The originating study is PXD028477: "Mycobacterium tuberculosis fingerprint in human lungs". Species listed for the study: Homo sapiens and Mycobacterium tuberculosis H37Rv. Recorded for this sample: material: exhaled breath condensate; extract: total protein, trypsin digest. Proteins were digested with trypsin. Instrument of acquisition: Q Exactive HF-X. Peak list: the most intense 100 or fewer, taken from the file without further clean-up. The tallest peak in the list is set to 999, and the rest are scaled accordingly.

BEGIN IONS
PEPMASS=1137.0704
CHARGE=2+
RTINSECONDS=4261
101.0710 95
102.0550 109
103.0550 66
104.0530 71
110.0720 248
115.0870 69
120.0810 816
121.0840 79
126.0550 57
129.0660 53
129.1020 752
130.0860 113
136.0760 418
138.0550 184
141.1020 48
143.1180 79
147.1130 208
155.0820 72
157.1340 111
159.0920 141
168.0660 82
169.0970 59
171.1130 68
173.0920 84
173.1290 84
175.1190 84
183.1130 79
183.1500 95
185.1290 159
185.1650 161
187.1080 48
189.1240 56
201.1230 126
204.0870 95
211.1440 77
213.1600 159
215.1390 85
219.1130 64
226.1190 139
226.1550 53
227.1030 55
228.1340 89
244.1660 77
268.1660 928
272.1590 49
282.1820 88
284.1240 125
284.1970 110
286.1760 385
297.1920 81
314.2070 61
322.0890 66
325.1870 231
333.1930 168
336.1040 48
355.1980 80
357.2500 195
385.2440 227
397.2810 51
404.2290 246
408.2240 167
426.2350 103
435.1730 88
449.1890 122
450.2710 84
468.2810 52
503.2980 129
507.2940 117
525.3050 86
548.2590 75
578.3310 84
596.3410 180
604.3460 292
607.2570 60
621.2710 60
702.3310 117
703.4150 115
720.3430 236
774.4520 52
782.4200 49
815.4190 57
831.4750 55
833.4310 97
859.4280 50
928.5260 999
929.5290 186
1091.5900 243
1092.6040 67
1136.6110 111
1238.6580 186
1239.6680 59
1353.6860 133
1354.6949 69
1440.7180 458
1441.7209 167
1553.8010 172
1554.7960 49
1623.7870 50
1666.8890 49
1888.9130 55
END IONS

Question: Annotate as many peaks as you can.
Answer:
147.1130,y1
333.1930,y2
404.2290,y3
503.2980,y4
604.3460,y5
703.4150,y6
774.4520,y7
831.4750,y8
928.5260,y9
1091.5900,y10
1238.6580,y11
1353.6860,y12
1440.7180,y13
1553.8010,y14
1666.8890,y15
1888.9130,y16
173.0920,b2
286.1760,b3
385.2440,b4
607.2570,b5
720.3430,b6
833.4310,b7
129.1020,y1-H2O
130.0860,y1-NH3
155.0820,b2-H2O
268.1660,b3-H2O
702.3310,b6-H2O
815.4190,b7-H2O
357.2500,a4
101.0710,int(GA-CO)
129.0660,int(GA)
143.1180,int(AV-CO)
171.1130,int(AV)
173.1290,int(IS-CO)
183.1130,int(IS-H2O)
185.1650,int(LV-CO)
201.1230,int(IS)
213.1600,int(LV)
215.1390,int(TL)
226.1190,int(PGA)
228.1340,int(GAV)
272.1590,int(AVT)
314.2070,int(TLV)
322.0890,int(VC[+119.0041])
325.1870,int(PGAV)
336.1040,int(C[+119.0041]L)
426.2350,int(PGAVT)
435.1730,int(LVC[+119.0041])
449.1890,int(C[+119.0041]LI)
525.3050,int(PGAVTV)
548.2590,int(LVC[+119.0041]L)
120.0810,immonium F
136.0760,immonium Y
159.0920,immonium W
121.0840,immonium F M+1
929.5290,y9 M+1
1239.6680,y11 M+1
1354.6949,y12 M+1
1441.7209,y13 M+1
1554.7960,y14 M+1

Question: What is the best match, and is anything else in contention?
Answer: {"ATLVC[+119.0041]LISDFYPGAVTVAWK": "fairly high, 90%"}

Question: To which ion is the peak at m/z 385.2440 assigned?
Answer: The signal at m/z 385.2440 corresponds to b4, namely the first 4 residues (ATLV), charge 1+.

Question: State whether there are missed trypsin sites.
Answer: It has none.

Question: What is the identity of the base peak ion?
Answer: The signal at m/z 928.5260 corresponds to y9, namely the last 9 residues (PGAVTVAWK), charge 1+.